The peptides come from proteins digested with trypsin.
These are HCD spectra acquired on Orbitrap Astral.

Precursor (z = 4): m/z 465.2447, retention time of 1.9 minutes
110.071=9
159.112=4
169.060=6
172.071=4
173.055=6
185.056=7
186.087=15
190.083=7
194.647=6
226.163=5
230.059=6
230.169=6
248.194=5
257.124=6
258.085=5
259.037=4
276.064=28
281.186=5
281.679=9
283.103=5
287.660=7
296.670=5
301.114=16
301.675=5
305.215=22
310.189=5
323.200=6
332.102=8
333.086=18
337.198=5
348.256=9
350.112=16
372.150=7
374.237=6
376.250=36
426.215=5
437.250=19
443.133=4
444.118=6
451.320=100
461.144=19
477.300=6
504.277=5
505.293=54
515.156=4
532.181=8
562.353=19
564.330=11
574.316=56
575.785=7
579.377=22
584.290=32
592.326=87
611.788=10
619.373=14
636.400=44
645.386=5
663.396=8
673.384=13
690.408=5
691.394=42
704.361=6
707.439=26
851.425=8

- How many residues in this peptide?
  The peptide has 12 residues.

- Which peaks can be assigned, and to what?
  y1 451.320, b3 592.326, b3-H2O 574.316, b2 505.293, y3 636.400, b4 691.394, b1 376.250, y8(2+) 584.290, internal-C[+57.0215]D 276.064, y4 707.439, cleaved tag 305.215, y2 579.377, y2-NH3 562.353, internal-C[+57.0215]DGQ 461.144, internal-C[+57.0215]DG 333.086, internal-DGQ 301.114, internal-GQ 186.087, y3-NH3 619.373, b4-H2O 673.384, a3 564.330, a1 348.256, y2-NH3(2+) 281.679, a4 663.396, b5 851.425, internal-DGQA 372.150, internal-DG 173.055, internal-GQA 257.124, a2 477.300, y3-NH3(2+) 310.189, y1(2+) 226.163, y4-NH3 690.408, y7(2+) 504.277

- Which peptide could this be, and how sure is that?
  [+304.2071]-AESVC[+57.0215]DGQAGQK[+304.2071]
Estimated confidence: 99%

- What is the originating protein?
  Isoform 2 of Breast carcinoma-amplified sequence 1 (BCAS1, O75363-2), residues 313 to 324.

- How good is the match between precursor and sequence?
  The theoretical value, m/z 465.2460, yields a relative error of -2.7 ppm.